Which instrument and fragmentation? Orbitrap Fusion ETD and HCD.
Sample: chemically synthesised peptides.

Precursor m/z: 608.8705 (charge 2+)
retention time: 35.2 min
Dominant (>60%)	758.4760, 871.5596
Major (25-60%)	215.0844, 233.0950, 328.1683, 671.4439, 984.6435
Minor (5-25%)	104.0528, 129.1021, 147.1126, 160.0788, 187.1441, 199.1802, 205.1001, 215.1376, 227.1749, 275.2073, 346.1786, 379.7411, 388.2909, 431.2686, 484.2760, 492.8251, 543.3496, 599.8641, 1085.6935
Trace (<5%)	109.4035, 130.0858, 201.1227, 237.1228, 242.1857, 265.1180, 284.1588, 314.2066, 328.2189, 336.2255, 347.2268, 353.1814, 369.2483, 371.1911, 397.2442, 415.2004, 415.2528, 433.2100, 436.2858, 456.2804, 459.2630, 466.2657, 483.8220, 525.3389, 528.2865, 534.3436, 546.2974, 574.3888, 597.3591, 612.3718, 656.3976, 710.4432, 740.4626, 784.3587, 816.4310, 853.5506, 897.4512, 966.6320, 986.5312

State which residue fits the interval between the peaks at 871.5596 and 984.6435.
The peaks are 113.0839 apart, matching leucine or isoleucine (L/I) with residue mass 113.0841.

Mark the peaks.
147.1126 = y1 +K, 275.2073 = y2 +K, 388.2909 = y3 +L, 574.3888 = y5 +SV, 671.4439 = y6 +P, 336.2255 = y6²⁺, 758.4760 = y7 +S, 379.7411 = y7²⁺, 871.5596 = y8 +I, 436.2858 = y8²⁺, 984.6435 = y9 +L, 492.8251 = y9²⁺, 1085.6935 = y10 +T, 543.3496 = y10²⁺, 233.0950 = b2 +MT, 346.1786 = b3 +L, 459.2630 = b4 +I, 546.2974 = b5 +S, 129.1021 = y1-H2O, 130.0858 = y1-NH3, 740.4626 = y7-H2O, 853.5506 = y8-H2O, 966.6320 = y9-H2O, 483.8220 = y9-H2O²⁺, 534.3436 = y10-H2O²⁺, 215.0844 = b2-H2O, 328.1683 = b3-H2O, 528.2865 = b5-H2O, 205.1001 = a2, 431.2686 = a4, 599.8641 = precursor-H2O²⁺, 187.1441 = int(TL-CO), 199.1802 = int(LI-CO), 201.1227 = int(IS), 215.1376 = int(TL), 227.1749 = int(LI), 242.1857 = int(LK), 284.1588 = int(PSV), 314.2066 = int(LIS), 328.2189 = int(TLI), 371.1911 = int(SPSV), 397.2442 = int(PSVL), 415.2528 = int(TLIS), 525.3389 = int(PSVLK), 104.0528 = imm M

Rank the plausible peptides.
1. MTLISPSVLKK | 0.99

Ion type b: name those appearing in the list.
b2, b3, b4 and b5.

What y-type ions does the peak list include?
y1, y2, y3, y5, y6, y7, y8, y9 and y10.